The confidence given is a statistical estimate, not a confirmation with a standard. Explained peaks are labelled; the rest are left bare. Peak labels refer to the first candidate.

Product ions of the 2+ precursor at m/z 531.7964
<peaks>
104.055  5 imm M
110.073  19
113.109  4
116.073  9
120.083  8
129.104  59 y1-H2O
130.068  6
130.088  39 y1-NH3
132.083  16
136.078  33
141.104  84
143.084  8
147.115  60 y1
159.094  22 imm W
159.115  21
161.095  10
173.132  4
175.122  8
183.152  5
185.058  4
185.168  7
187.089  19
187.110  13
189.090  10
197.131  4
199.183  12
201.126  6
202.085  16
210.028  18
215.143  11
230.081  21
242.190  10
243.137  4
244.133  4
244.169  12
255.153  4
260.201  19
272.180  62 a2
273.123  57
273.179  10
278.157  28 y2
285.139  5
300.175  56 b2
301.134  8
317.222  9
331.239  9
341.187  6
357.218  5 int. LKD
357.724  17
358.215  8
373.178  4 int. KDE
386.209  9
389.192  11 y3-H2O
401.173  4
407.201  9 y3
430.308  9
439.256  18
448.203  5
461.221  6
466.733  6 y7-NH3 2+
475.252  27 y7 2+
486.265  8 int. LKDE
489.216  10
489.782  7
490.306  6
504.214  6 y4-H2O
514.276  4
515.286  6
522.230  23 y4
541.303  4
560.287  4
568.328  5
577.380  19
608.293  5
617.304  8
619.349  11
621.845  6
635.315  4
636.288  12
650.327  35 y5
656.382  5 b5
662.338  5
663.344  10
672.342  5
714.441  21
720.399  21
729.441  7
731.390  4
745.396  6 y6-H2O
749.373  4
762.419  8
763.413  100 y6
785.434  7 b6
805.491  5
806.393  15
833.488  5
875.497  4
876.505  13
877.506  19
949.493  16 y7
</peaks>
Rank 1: LWLKDEMK
Est. probability: 0.99
Formula: C49H79N11O13S
Calculated mass: 1061.5580 Da
Precursor error: +19.1 ppm
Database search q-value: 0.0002
Species: Brochothrix thermosphacta
Precursor neutral mass: 1061.578 Da
Order not fixed by the main ion series: none

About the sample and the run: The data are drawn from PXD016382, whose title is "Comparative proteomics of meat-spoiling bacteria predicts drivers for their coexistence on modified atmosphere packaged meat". Sample details: material: bacterial cells; medium: meat simulation medium; time: exponential growth phase. The digest was prepared with trypsin. Mass spectrometer: Q Exactive HF-X. Fragmentation method: HCD.